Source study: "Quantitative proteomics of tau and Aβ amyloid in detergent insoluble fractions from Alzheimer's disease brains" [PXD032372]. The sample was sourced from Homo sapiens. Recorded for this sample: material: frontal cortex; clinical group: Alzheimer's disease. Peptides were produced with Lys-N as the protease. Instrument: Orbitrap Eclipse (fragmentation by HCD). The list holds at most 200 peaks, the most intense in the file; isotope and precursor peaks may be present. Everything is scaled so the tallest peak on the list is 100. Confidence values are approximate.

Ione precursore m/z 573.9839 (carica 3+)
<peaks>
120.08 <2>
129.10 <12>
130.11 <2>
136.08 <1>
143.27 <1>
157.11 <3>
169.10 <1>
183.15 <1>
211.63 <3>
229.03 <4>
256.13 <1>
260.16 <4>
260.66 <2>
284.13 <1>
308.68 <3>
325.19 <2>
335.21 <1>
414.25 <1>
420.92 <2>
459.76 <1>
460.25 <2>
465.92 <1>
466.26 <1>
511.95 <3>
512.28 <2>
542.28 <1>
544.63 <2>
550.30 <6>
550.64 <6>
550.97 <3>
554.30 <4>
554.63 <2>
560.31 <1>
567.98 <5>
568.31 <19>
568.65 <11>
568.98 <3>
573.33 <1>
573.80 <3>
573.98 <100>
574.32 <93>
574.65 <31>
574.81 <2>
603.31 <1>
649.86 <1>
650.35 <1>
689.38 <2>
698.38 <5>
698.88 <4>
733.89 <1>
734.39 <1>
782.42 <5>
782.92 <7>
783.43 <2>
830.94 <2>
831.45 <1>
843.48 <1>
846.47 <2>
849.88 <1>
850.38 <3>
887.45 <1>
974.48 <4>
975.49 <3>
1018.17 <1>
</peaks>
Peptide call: RPAPPPISGGGYRARPA [firm]
PTMs: none
Error: -1.7 ppm
Cleavages seen: 8 of 16
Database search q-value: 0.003
Species: Homo sapiens
Precursor neutral mass: 1718.930 Da
Cleavage: one end was not made by the enzyme
Stretches of unproven order: I7-R13, R15-A17
What each peak is:
mz,ion
136.08,imm Y
169.10,y2-18
211.63,b4^2+
260.16,b5^2+
260.66,b5^2+ isotope
308.68,b6^2+
325.19,b3
414.25,y4
460.25,PAPPP internal
465.92,y14^3+
466.26,y14^3+ isotope
567.98,precursor-18^3+
568.31,precursor-17^3+
568.65,precursor-17^3+ isotope
573.98,precursor^3+
574.32,precursor^3+ isotope
574.65,precursor^3+ 2nd isotope
689.38,b14^2+
698.38,y14^2+
698.88,y14^2+ isotope
733.89,y15^2+
734.39,y15^2+ isotope
782.42,y16^2+
782.92,y16^2+ isotope
783.43,y16^2+ 2nd isotope
887.45,y9-17
974.48,y10-17